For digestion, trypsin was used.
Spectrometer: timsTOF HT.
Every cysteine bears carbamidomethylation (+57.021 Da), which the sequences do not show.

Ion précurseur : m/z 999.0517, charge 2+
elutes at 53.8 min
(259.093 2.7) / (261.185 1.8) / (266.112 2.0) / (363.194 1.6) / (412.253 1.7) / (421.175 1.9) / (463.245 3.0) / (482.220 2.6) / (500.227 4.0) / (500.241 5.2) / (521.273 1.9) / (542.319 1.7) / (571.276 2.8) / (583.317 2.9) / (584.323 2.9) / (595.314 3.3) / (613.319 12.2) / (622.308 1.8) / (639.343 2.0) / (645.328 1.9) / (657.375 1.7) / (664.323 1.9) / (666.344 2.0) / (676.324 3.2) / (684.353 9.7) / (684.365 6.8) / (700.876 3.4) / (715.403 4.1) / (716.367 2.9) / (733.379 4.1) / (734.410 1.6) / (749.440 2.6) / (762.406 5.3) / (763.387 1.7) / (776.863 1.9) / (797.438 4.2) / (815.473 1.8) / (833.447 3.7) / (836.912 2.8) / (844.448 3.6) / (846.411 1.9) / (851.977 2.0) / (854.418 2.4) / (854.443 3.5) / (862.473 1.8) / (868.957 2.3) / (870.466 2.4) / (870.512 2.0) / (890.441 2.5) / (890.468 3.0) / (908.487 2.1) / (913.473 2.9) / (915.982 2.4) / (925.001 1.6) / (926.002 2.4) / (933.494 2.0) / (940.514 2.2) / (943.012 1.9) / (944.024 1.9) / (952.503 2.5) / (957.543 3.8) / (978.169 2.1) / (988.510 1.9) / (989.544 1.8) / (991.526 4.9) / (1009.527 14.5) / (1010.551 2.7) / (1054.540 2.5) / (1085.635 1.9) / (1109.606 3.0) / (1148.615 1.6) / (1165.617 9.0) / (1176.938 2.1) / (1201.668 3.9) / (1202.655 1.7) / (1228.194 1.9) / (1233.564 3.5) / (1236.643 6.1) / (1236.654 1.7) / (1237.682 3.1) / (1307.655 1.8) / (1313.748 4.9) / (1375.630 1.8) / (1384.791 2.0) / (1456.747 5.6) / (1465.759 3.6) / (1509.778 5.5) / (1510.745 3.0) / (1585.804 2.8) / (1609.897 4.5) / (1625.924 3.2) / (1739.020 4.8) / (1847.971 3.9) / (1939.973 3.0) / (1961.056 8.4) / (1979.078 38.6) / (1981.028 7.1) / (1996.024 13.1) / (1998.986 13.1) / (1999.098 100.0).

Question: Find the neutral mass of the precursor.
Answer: M = (m/z − 1.00728) × 2 = 1996.089 Da.

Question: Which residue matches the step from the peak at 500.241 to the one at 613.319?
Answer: The step is 113.078; leucine or isoleucine (L/I) has residue mass 113.084 and matches it.

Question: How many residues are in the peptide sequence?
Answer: Its length is 17 residues.

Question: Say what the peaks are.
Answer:
- y6, 715.403
- y7 +E, 844.448
- y8 +I, 957.543
- y9 +K, 1085.635
- y11 +ID, 1313.748
- y11^2, 657.375
- y12 +A, 1384.791
- y13^2 +L, 749.440
- y14 +Q, 1625.924
- y15 +I, 1739.020
- b2 +EE, 259.093
- b4 +IQ, 500.241
- b5 +L, 613.319
- b6 +A, 684.353
- b7 +I, 797.438
- b13, 1510.745
- b16^2 +INK, 933.494
- y8-NH3, 940.514
- y16-NH3^2, 926.002
- b4-H2O, 482.220
- b5-H2O, 595.314
- b6-H2O, 666.344
- b16-H2O, 1847.971
- b16-NH3^2, 925.001

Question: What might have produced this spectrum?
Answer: EEIQLAIDKIENNINKI (99%)
Probably co-isolated: LLVSEGYAGVGVYNLSTGAK, charge 2, m/z 999.53; its peaks: b5 542.319, b7 762.406, b9 890.468, y10 1009.527, y12 1165.617, y13 1236.654, y15 1456.747